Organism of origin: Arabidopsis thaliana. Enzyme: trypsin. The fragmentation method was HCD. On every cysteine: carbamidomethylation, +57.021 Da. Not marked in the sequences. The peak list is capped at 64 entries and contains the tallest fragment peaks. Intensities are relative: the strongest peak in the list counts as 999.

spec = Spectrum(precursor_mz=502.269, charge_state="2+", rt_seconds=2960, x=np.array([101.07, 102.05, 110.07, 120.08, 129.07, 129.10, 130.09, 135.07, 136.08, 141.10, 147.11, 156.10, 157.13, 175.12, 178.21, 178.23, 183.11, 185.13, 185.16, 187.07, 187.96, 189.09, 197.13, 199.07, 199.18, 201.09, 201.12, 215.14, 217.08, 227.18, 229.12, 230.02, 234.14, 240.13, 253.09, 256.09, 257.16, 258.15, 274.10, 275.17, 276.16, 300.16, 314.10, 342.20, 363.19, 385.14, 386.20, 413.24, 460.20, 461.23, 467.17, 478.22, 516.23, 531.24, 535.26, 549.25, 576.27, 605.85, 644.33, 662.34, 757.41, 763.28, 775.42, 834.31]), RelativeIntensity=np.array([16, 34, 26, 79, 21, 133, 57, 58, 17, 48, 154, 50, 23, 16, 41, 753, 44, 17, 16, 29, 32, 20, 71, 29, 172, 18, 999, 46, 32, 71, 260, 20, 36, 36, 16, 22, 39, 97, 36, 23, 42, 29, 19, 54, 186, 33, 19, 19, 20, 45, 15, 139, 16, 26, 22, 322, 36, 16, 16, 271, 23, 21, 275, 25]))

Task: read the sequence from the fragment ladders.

With a charge of 2+, the precursor at m/z 502.269 amounts to 1002.523 Da as a neutral molecule.

y fragments, read from the C-terminus, starting with one water and one proton (19.018):
y1 147.11: +128.09 = K
y2 276.16: +129.05 = E
y3 363.19: +87.03 = S
y4 478.22: +115.03 = D
y5 549.25: +71.03 = A
y6 662.34: +113.09 = L/I
y7 775.42: +113.08 = L/I
MH+ minus the last y ion: 228.11 = a gap, perhaps D + L/I, or E + V, or M + P

b series, N-terminal end first, starting from the mass of a proton (1.007):
b2 229.12: +228.11 = a gap, perhaps D + L/I, or E + V, or M + P
b3 342.20: +113.08 = L/I

From these steps alone: [228.11]LLADSEK. I and L are not distinguished.

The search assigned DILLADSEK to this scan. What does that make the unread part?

The gap of 228.11 is DI, calculated 228.111.
Total: 1002.523 Da calculated, 1002.523 Da from the precursor.

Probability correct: 99%
Marked peaks: [(102.05, "imm. E"), (129.10, "y1-H2O"), (130.09, "y1-NH3"), (147.11, "y1"), (157.13, "internal LA-CO"), (185.13, "internal LA"), (187.07, "internal AD"), (189.09, "internal SE-CO"), (199.07, "internal SE-H2O"), (199.18, "internal IL-CO"), (201.12, "a2"), (217.08, "internal SE"), (227.18, "internal IL"), (229.12, "b2"), (256.09, "internal ADS-H2O"), (258.15, "y2-H2O"), (274.10, "internal ADS"), (276.16, "y2"), (300.16, "internal LAD"), (342.20, "b3"), (363.19, "y3"), (413.24, "internal LLAD"), (460.20, "y4-H2O"), (478.22, "y4"), (531.24, "y5-H2O"), (549.25, "y5"), (644.33, "y6-H2O"), (662.34, "y6"), (757.41, "y7-H2O"), (775.42, "y7")]